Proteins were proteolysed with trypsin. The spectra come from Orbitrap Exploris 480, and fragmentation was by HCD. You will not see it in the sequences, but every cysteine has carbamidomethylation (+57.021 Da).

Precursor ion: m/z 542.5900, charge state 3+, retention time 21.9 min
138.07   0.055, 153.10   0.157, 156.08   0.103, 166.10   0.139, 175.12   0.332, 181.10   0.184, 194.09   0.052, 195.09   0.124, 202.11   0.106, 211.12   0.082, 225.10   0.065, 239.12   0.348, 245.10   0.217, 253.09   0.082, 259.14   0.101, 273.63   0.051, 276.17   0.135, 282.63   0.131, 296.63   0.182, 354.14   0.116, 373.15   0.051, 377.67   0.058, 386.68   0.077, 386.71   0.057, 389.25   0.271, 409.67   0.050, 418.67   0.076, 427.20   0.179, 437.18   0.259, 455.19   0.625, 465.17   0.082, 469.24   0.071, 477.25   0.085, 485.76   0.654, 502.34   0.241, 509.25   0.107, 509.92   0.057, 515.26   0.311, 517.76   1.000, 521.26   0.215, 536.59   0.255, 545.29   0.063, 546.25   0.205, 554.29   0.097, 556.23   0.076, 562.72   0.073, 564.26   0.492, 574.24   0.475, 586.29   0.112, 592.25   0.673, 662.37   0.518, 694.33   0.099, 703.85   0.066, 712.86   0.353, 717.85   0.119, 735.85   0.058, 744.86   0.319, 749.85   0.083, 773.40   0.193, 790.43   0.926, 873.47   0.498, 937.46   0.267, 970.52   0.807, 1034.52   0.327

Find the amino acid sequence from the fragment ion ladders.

Precursor record: m/z 542.5900 | charge 3+ | neutral mass 1624.748 Da.

Beginning at water plus a proton (19.018), read the y ions from the C-terminus:
y1 175.12: +156.10 = R
y2 276.17: +101.05 = T
y3 389.25: +113.08 = L/I
y4 502.34: +113.09 = L/I
y5 662.37: +160.03 = C(+57.02)
y6 790.43: +128.06 = Q
y7 937.46: +147.03 = M(+15.99)
y8 1034.52: +97.06 = P
Intact peptide (MH+) less the final y ion: 591.24 = an open gap

The b series is read from the N-terminus and starts from a proton (1.007):
b2 239.12: +238.11 = a gap consistent with H + T
b4 455.19: +216.07 = a gap consistent with D + T, or E + S
b5 592.25: +137.06 = H

From these steps alone: (238.11 Da)(216.07 Da)HPM[Oxidation]QCLLTR. I and L are not distinguished.

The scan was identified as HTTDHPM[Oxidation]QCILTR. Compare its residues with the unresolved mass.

- HT: calculated 238.107, observed 238.11
- TD: calculated 216.075, observed 216.07
The peptide's calculated mass is 1624.745 Da.

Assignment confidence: 99%
Ions assigned: 517.76 y8²⁺; 790.43 y6; 970.52 y8-CH4SO; 592.25 b5; 485.76 y8-CH4SO²⁺; 455.19 b4; 662.37 y5; 873.47 y7-CH4SO; 564.26 a5; 574.24 b5-H2O; 712.86 y12-CH4SO²⁺; 239.12 b2; 175.12 y1; 1034.52 y8; 744.86 y12²⁺; 389.25 y3; 937.46 y7; 437.18 b4-H2O; 536.59 prec-H2O³⁺; 502.34 y4; 245.10 int PM[Oxidation]; 521.26 prec-CH4SO³⁺; 773.40 y6-NH3; 296.63 b5²⁺; 427.20 a4; 276.17 y2; 354.14 int TDH; 586.29 y9²⁺; 509.25 y8-NH3²⁺; 259.14 y2-NH3; 694.33 y11²⁺; 554.29 y9-CH4SO²⁺; 211.12 a2; 253.09 int DH; 418.67 b7²⁺; 562.72 b9²⁺; 469.24 y7²⁺; 225.10 int DH-CO; 735.85 y12-H2O²⁺; 386.71 y6-H2O²⁺; 373.15 int PM[Oxidation]Q; 409.67 b7-H2O²⁺